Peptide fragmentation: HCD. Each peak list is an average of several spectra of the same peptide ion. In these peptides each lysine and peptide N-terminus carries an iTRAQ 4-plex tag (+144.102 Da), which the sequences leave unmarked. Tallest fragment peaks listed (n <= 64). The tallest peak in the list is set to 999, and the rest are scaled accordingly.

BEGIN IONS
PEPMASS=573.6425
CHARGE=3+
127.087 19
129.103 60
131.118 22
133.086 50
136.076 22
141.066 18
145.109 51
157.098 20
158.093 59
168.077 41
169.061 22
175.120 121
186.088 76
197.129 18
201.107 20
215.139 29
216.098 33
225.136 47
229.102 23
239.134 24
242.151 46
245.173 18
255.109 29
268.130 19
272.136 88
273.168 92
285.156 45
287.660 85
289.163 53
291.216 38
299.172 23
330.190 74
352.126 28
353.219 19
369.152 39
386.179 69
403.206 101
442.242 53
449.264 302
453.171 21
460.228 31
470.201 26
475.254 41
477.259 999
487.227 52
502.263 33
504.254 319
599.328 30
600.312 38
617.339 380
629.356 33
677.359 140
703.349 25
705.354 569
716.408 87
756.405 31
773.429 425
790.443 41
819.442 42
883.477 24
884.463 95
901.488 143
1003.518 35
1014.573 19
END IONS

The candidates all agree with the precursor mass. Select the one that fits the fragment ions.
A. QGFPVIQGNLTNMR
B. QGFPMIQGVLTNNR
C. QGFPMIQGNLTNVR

Option B: QGFPMIQGVLTNNR. Matching b and y ions: 5 for A, 14 for B and 10 for C.

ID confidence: 99%
Ion assignments: 129.10 [int(GV-CO)], 145.11 [whole tag], 157.10 [int(GV)], 158.09 [y1-NH3], 175.12 [y1], 186.09 [int(QG)], 197.13 [int(LT-H2O)], 201.11 [int(PM-CO)], 215.14 [int(LT)], 216.10 [int(TN)], 229.10 [int(PM)], 242.15 [int(IQ)], 245.17 [a1], 272.14 [y2-NH3], 273.17 [b1], 285.16 [int(QGV)], 289.16 [y2], 299.17 [int(IQG)], 330.19 [b2], 386.18 [y3-NH3], 403.21 [y3], 442.24 [y8-H2O^2], 449.26 [a3], 460.23 [b3-NH3], 477.26 [b3], 487.23 [y4-NH3], 504.25 [y4], 599.33 [y5-H2O], 600.31 [y5-NH3], 617.34 [y5], 677.36 [a5], 705.35 [b5], 716.41 [y6], 756.41 [y7-NH3], 773.43 [y7], 883.48 [y8-H2O], 884.46 [y8-NH3], 901.49 [y8], 1003.52 [b8], 1014.57 [y9]